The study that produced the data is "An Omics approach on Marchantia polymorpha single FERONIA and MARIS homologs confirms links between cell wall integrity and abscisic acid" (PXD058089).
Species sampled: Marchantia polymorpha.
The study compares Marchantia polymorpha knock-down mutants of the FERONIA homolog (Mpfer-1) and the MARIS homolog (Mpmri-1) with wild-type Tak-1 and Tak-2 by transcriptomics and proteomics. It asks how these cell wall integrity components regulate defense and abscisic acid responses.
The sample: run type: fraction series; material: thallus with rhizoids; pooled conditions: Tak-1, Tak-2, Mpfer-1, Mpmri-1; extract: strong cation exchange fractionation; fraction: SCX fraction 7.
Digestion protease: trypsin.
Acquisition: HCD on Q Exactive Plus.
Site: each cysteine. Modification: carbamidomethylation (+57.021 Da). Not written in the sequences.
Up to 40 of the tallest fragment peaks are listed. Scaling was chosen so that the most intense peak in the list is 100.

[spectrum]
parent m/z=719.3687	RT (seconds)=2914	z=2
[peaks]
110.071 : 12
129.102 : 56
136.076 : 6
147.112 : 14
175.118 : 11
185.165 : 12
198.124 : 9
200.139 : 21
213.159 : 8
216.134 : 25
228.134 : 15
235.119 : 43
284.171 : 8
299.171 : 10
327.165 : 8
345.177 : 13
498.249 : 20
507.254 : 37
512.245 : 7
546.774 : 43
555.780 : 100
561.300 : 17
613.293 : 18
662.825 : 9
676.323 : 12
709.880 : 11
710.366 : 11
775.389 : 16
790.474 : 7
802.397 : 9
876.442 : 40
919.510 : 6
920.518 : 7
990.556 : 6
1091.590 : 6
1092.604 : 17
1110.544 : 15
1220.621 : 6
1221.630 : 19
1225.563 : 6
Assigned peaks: imm H (110.07), y1 (175.12), a2 (185.17), b2 (213.16), int. PH (235.12), y9-H2O^2 (498.25), y9^2 (507.25), y10-H2O^2 (546.77), y10^2 (555.78), y5 (561.30), y11^2 (613.29), y12^2 (662.83), y6 (676.32), p-H2O^2 (710.37), y7 (775.39), y8 (876.44), y10 (1110.54), y11 (1225.56)
Match: IVDPHTVDISGER
Est. probability: 99%
Monoisotopic mass: 1436.7260 Da; Intensity explained: 60%; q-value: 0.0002; Measured neutral mass: 1436.723 Da